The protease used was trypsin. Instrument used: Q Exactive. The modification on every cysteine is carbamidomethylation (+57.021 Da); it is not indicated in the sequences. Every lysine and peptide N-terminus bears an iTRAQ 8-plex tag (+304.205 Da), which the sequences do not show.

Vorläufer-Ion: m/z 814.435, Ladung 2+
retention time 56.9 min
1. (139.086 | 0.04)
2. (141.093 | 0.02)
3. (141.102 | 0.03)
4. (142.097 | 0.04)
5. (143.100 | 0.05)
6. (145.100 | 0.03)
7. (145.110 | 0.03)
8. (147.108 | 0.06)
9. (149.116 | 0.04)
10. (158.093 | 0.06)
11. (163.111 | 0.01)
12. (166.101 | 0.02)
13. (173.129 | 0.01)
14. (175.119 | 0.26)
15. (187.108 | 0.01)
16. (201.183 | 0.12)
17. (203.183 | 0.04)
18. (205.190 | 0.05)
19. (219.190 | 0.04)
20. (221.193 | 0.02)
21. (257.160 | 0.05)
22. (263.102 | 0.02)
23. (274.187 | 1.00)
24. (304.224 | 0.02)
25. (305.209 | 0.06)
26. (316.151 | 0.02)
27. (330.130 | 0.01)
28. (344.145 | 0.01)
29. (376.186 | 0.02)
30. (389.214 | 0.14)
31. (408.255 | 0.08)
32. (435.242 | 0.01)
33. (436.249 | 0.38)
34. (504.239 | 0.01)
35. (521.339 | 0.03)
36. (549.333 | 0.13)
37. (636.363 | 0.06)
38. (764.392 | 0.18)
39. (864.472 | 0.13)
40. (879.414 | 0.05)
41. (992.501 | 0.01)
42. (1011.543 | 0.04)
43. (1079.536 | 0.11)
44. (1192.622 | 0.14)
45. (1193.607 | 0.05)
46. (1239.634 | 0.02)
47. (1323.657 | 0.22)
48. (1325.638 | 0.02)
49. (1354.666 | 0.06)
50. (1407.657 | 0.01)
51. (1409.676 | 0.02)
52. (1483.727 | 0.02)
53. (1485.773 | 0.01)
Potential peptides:
1) MLSLDFLDDVR (very high)
Modified residues: only the fixed ones | Neutral mass: 1626.855 Da | Order not shown by the fragments: none
Ions assigned:
y1-NH3	158.093
y1	175.119
y2-NH3	257.160
internal DF	263.102
y2	274.187
cleaved tag	305.209
internal SLD	316.151
internal DDV	330.130
internal LDD	344.145
internal LDF	376.186
y3	389.214
a1	408.255
b1	436.249
y4	504.239
a2	521.339
b2	549.333
b3	636.363
y6	764.392
b5	864.472
y7	879.414
y8	992.501
b6	1011.543
y9	1079.536
y10	1192.622
b9	1354.666